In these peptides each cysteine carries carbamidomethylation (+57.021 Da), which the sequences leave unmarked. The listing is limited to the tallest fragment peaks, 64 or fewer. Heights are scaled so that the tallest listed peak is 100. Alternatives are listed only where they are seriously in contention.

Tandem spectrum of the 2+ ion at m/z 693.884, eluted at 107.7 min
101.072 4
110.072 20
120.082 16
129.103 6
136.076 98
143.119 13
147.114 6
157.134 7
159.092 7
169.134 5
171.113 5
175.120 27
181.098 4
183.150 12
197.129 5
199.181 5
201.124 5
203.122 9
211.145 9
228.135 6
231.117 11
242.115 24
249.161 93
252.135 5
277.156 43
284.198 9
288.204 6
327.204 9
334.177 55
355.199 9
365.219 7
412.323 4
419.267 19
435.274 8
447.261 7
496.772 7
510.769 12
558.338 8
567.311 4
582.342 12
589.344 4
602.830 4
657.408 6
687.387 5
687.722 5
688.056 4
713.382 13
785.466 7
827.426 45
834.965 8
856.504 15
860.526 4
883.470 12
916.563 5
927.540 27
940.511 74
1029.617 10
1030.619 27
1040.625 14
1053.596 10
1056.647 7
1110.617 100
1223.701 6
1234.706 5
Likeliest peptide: YLGIINMFFIR
Assignment confidence: very strong, 99%
Elemental formula: C68H103N15O14S
Theoretical neutral mass: 1385.7530 Da
Protein: C2 domain-containing protein 5 (C2CD5, Q86YS7)
Position in protein: 891-901
Organism: Homo sapiens
Order not shown by the fragments: none
Explained peaks:
175.120  y1+
288.204  y2+
435.274  y3+
582.342  y4+
713.382  y5+
827.426  y6+
940.511  y7+
1053.596  y8+
1110.617  y9+
1223.701  y10+
277.156  b2+
334.177  b3+
447.261  b4+
249.161  a2+
419.267  a4+
143.119  int. LG-CO
171.113  int. LG
228.135  int. IN
284.198  int. LGI
120.082  Imm-F
136.076  Imm-Y

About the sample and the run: The material is from Homo sapiens. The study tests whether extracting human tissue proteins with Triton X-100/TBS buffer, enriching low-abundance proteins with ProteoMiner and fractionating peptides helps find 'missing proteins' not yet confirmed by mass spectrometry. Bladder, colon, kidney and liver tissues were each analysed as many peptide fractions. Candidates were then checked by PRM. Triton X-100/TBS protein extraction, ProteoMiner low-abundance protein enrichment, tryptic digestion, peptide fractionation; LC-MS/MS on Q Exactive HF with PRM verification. Enzyme used for proteolysis: trypsin. Which fragmentation method? HCD.